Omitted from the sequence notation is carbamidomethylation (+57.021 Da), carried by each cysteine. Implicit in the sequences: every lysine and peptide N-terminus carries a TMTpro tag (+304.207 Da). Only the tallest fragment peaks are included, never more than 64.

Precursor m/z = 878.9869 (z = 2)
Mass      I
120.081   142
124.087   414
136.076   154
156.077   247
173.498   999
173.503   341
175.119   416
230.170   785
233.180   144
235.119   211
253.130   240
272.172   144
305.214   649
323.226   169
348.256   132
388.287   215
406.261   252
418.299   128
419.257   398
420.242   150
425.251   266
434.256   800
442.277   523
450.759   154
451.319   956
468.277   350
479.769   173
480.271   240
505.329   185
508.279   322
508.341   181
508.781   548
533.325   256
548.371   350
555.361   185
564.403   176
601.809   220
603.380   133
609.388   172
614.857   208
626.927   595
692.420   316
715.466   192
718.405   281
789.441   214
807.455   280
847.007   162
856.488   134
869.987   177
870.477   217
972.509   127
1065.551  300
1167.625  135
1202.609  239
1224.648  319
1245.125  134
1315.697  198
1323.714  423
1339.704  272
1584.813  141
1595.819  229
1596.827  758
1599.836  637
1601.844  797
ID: EVGAGAFEHLPGLR [99%]
Molecular formula: C73[13C]7H126N20[15N]2O22
Theoretical neutral mass: 1755.9593 Da
Matched intensity: 34%
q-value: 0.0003
Protein: Trophoblast glycoprotein (Tpbg, Q5PQV5)
Residues: 132-145
Protein's organism: Rattus norvegicus
Observed mass: 1755.959 Da
Stretches of unproven order: A4-G5, F7-E8, P11-L13
Interpreted peaks: 120.081 immonium F, 175.119 y1, 305.214 whole tag, 406.261 a1, 425.251 y4-NH3, 434.256 b1, 442.277 y4, 505.329 a2, 533.325 b2, 555.361 y5, 601.809 b9++, 692.420 y6, 718.405 b5, 789.441 b6, 869.987 p-H2O++, 870.477 p-NH3++, 1065.551 b8, 1167.625 y11, 1202.609 b9, 1224.648 y12, 1315.697 b10, 1323.714 y13

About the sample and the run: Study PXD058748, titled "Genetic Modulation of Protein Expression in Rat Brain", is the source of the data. Sampled organism(s): Rattus norvegicus. The protein sample was treated with trypsin for digestion. Mass spectrometer Orbitrap Fusion, fragmentation HCD.